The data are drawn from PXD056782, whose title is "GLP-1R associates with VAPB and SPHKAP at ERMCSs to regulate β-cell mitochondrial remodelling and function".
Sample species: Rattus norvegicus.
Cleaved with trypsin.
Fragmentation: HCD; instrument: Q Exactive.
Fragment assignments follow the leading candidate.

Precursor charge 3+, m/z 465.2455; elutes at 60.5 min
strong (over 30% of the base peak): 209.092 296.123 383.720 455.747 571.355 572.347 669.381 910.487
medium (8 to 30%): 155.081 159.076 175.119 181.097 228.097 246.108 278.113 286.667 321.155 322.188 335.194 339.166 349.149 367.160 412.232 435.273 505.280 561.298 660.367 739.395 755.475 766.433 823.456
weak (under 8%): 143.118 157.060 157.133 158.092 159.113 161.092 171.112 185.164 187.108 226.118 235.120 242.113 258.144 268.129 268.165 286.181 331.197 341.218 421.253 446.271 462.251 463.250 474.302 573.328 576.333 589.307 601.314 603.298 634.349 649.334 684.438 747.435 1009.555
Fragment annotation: 175.12 [y1], 322.19 [y2], 435.27 [y3], 286.67 [y4++], 669.38 [y5], 335.19 [y5++], 766.43 [y6], 383.72 [y6++], 823.46 [y7], 412.23 [y7++], 910.49 [y8], 455.75 [y8++], 1009.56 [y9], 505.28 [y9++], 158.09 [y1-NH3], 209.09 [b2-H2O], 296.12 [b3-H2O], 367.16 [b4-H2O], 143.12 [int(AV-CO)], 155.08 [int(GP)], 159.08 [int(SA)], 159.11 [int(VS-CO)], 171.11 [int(AV)], 187.11 [int(VS)], 235.12 [int(PH)], 242.11 [int(SGP)], 258.14 [int(SAV)], 339.17 [int(SGPP)]
Call: EPSAVSGPPHLFR
Confidence: firm, 99%
Modifications: none
Monoisotopic mass: 1392.7150 Da
Precursor error: -0.2 ppm
Explained intensity: 63%
Bond coverage: 9 of 12
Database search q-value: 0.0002
Neutral mass: 1392.715 Da